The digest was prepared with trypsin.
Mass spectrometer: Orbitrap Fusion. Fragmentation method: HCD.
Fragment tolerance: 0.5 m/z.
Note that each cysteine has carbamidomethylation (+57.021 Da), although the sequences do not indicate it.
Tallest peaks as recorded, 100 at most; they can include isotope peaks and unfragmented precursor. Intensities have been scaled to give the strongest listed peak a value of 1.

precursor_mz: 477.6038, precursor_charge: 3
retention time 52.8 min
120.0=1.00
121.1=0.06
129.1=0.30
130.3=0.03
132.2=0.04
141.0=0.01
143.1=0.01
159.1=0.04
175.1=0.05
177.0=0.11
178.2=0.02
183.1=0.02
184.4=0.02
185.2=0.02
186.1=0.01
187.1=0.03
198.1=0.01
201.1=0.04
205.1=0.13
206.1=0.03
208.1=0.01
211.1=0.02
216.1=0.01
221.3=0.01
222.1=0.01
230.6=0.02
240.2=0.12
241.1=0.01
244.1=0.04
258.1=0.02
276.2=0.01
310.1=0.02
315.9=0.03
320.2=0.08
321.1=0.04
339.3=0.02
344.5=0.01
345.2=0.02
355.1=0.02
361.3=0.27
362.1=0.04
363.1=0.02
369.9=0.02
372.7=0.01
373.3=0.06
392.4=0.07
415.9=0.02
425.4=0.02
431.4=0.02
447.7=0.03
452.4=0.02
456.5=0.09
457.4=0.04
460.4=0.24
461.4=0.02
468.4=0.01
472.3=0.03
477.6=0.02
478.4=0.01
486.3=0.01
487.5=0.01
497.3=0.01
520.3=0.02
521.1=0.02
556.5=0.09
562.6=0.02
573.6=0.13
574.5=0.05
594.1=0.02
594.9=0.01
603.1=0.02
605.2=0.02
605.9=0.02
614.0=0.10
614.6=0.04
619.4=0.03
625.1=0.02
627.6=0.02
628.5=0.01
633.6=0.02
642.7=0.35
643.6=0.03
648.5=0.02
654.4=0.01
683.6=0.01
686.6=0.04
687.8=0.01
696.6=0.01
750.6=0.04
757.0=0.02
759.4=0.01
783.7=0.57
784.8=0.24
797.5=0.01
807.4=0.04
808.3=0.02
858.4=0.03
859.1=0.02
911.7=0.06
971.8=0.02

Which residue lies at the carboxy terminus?
R, arginine.

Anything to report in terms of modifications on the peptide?
Negative.

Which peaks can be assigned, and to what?
120.0,Imm-F
205.1,b2+
320.2,b3+
361.3,y3+
392.4,y7++
456.5,y8++
460.4,y4+
461.4,y4+ isotope
521.1,y9++
556.5,y10++
573.6,y5+
574.5,y5+ isotope
614.0,y11++
642.7,y12++
686.6,y6+
687.8,y6+ isotope
783.7,y7+
784.8,y7+ isotope
858.4,b8+
911.7,y8+

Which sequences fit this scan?
  FGDAEKPLLVSVR (prob. 99%)

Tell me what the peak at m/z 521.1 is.
The signal at m/z 521.1 is annotated y9++: the last 9 residues (EKPLLVSVR), charge 2+.